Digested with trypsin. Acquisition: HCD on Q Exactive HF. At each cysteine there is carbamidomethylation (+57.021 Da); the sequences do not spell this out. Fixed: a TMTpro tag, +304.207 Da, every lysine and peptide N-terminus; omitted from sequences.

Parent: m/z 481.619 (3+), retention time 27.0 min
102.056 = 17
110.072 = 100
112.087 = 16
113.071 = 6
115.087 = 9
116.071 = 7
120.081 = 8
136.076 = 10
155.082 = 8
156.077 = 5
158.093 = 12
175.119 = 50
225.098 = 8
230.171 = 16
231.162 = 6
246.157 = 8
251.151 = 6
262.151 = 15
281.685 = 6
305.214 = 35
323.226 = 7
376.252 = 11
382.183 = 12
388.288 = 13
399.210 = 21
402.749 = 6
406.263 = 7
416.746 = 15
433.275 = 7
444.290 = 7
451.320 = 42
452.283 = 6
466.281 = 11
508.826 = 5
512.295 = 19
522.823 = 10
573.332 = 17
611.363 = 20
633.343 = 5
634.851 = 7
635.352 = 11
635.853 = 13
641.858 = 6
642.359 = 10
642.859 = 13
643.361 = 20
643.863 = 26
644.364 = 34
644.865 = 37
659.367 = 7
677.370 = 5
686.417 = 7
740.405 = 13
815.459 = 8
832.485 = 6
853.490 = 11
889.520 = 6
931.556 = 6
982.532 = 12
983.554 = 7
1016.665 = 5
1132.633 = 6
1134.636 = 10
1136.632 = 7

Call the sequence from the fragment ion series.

Precursor at m/z 481.619 and 3+, hence neutral mass 1441.835 Da.

y series, read from the C-terminus, beginning at water plus a proton (19.018):
y1 175.119: +156.101 = R
y2 262.151: +87.032 = S
y3 399.210: +137.059 = H
y4 512.295: +113.085 = L/I
y5 611.363: +99.068 = V
y6 740.405: +129.042 = E
y7 853.490: +113.085 = L/I
y8 982.532: +129.042 = E
Intact peptide (MH+) less the final y ion: 460.31 = R with the terminal +304.21

Take a proton (1.007) as the start and read the b series from the N-terminus:
b 832.485: +831.478 = a gap, left open
b 931.556: +99.071 = V

Matched to RELEVIHSR, 1441.833 Da calc. The mass differences alone cannot distinguish L from I.

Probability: 99%
Peak labels: 110.072 is H immonium; 175.119 is y1; 305.214 is whole tag; 399.210 is y3; 611.363 is y5; 512.295 is y4; 573.332 is b2-NH3; 102.056 is E immonium; 112.087 is R-NH3 immonium; 416.746 is b4 2+; 262.151 is y2; 740.405 is y6; 982.532 is y8; 158.093 is y1-NH3; 382.183 is y3-NH3; 466.281 is b5 2+; 853.490 is y7; 522.823 is b6 2+; 225.098 is HS internal; 815.459 is b4-NH3; 686.417 is b3-NH3; 251.151 is IH internal; 231.162 is b1 2+; 832.485 is b4; 931.556 is b5